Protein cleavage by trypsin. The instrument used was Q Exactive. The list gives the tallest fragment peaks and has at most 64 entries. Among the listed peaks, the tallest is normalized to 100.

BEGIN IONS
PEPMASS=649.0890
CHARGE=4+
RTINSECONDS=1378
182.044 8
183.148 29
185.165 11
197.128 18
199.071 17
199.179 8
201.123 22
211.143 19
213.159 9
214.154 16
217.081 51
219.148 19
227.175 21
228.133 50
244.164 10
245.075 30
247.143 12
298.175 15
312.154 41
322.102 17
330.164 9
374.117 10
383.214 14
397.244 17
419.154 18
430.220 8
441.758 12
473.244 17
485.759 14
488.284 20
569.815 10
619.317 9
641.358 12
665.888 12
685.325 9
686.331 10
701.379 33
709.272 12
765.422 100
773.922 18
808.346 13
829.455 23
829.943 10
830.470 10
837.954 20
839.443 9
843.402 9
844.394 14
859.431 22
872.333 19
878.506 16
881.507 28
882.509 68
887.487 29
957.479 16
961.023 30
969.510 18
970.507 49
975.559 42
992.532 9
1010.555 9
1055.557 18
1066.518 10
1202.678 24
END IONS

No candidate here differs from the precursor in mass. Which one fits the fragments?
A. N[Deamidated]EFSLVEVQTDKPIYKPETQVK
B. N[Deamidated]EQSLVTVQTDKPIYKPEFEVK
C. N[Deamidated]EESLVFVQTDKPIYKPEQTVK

The peptide is N[Deamidated]EESLVFVQTDKPIYKPEQTVK (C). In terms of matched b and y ions, the counts are 8 for A, 3 for B and 11 for C.

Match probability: 95%
Matched peaks: 701.379 y6; 992.532 y8; 1202.678 y10; 665.888 y11^2; 773.922 y13^2; 837.954 y14^2; 887.487 y15^2; 961.023 y16^2; 1010.555 y17^2; 245.075 b2; 374.117 b3; 217.081 a2; 312.154 int. ESL-H2O; 330.164 int. ESL